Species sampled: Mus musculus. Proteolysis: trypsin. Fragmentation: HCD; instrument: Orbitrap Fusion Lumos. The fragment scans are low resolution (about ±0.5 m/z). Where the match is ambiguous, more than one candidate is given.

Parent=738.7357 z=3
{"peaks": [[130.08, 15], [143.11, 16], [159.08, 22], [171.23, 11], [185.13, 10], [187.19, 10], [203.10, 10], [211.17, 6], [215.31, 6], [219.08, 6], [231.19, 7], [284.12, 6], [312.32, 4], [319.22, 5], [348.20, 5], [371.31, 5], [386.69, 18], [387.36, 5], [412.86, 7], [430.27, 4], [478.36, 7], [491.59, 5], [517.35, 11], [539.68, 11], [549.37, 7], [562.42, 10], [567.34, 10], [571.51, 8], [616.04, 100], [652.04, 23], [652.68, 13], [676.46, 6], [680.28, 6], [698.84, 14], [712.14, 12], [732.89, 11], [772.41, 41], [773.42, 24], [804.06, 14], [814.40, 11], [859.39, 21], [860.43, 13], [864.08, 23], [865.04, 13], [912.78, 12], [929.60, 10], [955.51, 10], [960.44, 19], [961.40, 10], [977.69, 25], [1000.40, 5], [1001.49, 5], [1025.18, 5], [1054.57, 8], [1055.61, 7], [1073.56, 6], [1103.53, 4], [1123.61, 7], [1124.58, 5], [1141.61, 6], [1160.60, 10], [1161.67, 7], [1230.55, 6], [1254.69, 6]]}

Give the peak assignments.
284.12 (b5++) | 348.20 (b6++) | 386.69 (y8++) | 412.86 (b7++) | 430.27 (y9++) | 478.36 (b8++) | 517.35 (y5+) | 549.37 (b5-H2O+) | 562.42 (b10-H2O++) | 567.34 (b5+) | 571.51 (b10++) | 732.89 (p-H2O+++) | 772.41 (y8+) | 773.42 (y8+ iso1) | 814.40 (b15++) | 859.39 (y9+) | 860.43 (y9+ iso1) | 955.51 (b8+) | 960.44 (y10+) | 961.40 (y10+ iso1) | 1054.57 (b9+) | 1055.61 (b9+ iso1) | 1073.56 (y11+) | 1123.61 (b10-H2O+) | 1141.61 (b10+) | 1160.60 (y12+) | 1161.67 (y12+ iso1) | 1254.69 (b11+)

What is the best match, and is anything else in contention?
LRLAIQEMVSLTSPSAPASSR (0.99)